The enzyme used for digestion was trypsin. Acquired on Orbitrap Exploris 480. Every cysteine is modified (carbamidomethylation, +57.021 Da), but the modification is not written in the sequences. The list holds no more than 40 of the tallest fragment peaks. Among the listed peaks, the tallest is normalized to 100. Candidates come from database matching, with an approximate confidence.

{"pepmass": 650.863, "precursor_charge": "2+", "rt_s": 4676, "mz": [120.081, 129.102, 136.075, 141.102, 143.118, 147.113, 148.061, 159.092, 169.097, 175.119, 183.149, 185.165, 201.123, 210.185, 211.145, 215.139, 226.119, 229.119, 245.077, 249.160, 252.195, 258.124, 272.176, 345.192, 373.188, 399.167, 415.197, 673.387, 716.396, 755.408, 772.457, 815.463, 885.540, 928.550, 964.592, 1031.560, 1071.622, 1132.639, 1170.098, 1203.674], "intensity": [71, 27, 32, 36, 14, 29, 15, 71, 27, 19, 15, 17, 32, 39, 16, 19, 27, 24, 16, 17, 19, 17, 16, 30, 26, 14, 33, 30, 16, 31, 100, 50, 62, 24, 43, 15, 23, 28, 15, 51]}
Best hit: PAGFIVNNDLLK
Assignment confidence: 0.90
Modifications: none | Calculated mass: 1299.7187 Da | Bond coverage: 7 of 11 | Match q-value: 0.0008 | Neutral mass: 1299.711 Da
Peak identities:
mz,ion
120.081,immonium F
129.102,y1-H2O
141.102,a2
147.113,y1
169.097,b2
226.119,b3
345.192,a4
373.188,b4
716.396,y6
815.463,y7
928.550,y8
1132.639,y10
1203.674,y11